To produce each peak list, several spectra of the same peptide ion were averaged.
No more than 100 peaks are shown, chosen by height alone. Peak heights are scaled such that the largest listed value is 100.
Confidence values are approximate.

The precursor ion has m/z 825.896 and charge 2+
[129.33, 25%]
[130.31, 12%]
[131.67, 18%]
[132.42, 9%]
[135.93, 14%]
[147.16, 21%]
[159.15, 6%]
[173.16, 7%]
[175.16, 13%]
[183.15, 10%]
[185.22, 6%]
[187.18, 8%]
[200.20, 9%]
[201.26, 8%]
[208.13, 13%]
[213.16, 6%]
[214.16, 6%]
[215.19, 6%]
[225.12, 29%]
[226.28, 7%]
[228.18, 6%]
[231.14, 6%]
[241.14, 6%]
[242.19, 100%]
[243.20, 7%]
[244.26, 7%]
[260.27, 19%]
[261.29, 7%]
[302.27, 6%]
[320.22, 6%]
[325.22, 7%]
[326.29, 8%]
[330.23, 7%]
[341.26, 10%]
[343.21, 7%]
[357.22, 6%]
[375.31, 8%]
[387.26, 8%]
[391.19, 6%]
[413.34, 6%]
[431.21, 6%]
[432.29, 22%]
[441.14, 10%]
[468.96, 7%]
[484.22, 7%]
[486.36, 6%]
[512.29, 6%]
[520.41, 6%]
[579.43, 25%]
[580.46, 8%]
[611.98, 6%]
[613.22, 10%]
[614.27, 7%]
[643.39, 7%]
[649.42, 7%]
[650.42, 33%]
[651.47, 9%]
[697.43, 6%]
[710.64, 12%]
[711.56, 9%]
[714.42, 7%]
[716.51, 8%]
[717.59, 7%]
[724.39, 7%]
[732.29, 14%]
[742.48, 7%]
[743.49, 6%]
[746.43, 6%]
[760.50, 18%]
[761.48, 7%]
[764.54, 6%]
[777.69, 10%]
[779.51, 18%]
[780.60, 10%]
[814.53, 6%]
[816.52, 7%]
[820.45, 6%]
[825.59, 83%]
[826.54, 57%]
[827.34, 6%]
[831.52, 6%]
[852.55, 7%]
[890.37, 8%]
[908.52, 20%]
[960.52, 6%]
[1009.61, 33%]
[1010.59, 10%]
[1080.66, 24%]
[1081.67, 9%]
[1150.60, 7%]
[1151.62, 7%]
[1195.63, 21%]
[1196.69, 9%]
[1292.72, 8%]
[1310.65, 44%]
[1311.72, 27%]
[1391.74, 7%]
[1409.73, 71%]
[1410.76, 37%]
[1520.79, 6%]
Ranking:
* IQVDDATEEAFGDIK, 99%
Mods: none | Calculated monoisotopic mass: 1649.7784 Da | Bonds covered: 13 of 14 | Order not fixed by the main ion series: I1-Q2
Fragment matches: 147.16 is y1; 260.27 is y2; 375.31 is y3; 432.29 is y4; 579.43 is y5; 650.42 is y6; 779.51 is y7; 908.52 is y8; 1009.61 is y9; 1080.66 is y10; 1195.63 is y11; 1310.65 is y12; 1409.73 is y13; 242.19 is b2; 341.26 is b3; 357.22 is y3-H2O; 1292.72 is y12-H2O; 1520.79 is y14-NH3; 760.50 is y14-H2O(2+); 225.12 is b2-NH3; 214.16 is a2; 580.46 is y5 M+1; 651.47 is y6 M+1; 780.60 is y7 M+1; 1010.59 is y9 M+1; 1081.67 is y10 M+1; 1196.69 is y11 M+1; 1311.72 is y12 M+1; 1410.76 is y13 M+1

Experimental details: This sample is of Zea mays origin. Note that fragmentation was by HCD. Fragment tolerance: 0.5 m/z.